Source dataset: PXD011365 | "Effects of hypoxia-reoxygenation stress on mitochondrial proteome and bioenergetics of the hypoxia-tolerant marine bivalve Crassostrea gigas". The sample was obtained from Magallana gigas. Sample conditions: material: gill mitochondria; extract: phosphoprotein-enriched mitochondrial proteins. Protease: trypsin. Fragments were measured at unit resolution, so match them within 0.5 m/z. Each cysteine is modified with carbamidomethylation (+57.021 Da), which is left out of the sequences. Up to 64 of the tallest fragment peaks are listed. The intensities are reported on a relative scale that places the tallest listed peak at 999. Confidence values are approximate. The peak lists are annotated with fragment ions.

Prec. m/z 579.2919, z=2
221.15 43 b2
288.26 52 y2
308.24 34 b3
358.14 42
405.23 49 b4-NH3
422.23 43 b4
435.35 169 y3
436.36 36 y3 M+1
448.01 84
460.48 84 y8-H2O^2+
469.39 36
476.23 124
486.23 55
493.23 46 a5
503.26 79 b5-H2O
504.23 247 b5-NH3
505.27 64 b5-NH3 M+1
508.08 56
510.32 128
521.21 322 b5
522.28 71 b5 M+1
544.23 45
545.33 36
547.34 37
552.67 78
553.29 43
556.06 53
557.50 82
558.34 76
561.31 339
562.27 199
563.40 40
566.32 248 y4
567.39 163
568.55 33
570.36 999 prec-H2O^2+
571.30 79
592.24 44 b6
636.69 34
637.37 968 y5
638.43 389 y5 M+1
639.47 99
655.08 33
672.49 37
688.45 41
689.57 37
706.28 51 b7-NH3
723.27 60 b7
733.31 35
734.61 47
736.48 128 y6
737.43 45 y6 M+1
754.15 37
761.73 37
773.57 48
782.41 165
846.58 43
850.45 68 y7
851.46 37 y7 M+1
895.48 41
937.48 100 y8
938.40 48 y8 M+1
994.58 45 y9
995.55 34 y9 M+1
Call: YGSNVAMFLR, very strong
Modified residues: none; Molecular formula: C52H80N14O14S; Theoretical neutral mass: 1156.5699 Da; Bonds covered: 8 of 9; Precursor neutral mass: 1156.569 Da